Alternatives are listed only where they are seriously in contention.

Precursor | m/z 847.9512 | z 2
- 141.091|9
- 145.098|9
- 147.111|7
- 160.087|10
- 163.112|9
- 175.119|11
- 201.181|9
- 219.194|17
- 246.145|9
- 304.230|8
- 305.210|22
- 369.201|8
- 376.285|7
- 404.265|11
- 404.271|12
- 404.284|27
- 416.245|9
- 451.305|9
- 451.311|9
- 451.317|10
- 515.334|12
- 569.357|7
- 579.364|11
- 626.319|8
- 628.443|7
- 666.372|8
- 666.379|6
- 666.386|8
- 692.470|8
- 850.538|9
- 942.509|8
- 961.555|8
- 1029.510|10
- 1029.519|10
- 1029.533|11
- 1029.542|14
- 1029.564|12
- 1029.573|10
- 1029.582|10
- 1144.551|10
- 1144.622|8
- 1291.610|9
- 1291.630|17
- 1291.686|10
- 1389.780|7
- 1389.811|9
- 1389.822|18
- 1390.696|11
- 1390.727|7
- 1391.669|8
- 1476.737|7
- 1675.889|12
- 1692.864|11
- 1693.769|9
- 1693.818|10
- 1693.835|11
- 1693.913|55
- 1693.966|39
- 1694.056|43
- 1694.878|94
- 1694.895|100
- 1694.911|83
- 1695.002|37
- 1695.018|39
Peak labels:
parent: 1694.911
b1: 404.284
whole tag: 305.210
y11: 1291.630
y9: 1029.542
b10-NH3: 1390.696
y1: 175.119
y10: 1144.551
y8: 942.509
a1: 376.285
b3: 666.379
Putative peptide: (+304.21)-VFN(+0.98)SGNQLNQIR
Reliability: likely
Measured neutral mass: 1693.888 Da

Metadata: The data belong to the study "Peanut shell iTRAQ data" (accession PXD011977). Sample: Arachis hypogaea. Recorded for this sample: run type: fraction series; material: shell; extract: high-pH reversed-phase peptide fraction; itraq channels: mixed treatment conditions. Protease: trypsin. Instrument for these spectra: TripleTOF 5600.